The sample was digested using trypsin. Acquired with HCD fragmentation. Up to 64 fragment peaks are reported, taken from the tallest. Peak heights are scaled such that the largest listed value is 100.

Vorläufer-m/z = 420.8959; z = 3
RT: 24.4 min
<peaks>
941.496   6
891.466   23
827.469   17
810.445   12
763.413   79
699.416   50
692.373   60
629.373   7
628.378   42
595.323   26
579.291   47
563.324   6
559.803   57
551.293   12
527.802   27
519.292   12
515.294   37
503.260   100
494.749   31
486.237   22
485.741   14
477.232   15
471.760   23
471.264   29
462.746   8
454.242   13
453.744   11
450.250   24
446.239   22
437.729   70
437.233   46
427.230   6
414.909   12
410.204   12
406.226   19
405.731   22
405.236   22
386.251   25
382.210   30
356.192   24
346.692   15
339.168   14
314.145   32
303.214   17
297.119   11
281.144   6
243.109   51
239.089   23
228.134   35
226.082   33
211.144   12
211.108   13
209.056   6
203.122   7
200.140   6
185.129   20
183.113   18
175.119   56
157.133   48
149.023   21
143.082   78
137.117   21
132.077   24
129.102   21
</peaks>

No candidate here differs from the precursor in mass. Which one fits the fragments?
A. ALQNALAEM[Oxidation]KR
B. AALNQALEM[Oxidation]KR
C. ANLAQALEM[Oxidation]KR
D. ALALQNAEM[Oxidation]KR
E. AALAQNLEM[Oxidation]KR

B, that is, AALNQALEM[Oxidation]KR.

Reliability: confident
Ions assigned:
143.08,b2
157.13,internal-AL-CO
175.12,y1
185.13,internal-AL
200.14,internal-LN-CO
228.13,internal-LN
243.11,internal-NQ
281.14,y4-H2O++
303.21,y2
314.15,internal-NQA
346.69,y5++
356.19,internal-LNQ
382.21,y6++
386.25,y3-CH4SO
427.23,internal-ALNQ
437.23,y7-H2O++
437.73,y7-NH3++
446.24,y7++
450.25,y3
471.26,y8-CH4SO++
494.75,y8-NH3++
503.26,y8++
515.29,y4-CH4SO
527.80,y9-CH4SO++
551.29,b6-H2O
559.80,y9++
563.32,y10-CH4SO++
579.29,y4
595.32,y10++
628.38,y5-CH4SO
692.37,y5
699.42,y6-CH4SO
763.41,y6
827.47,y7-CH4SO
891.47,y7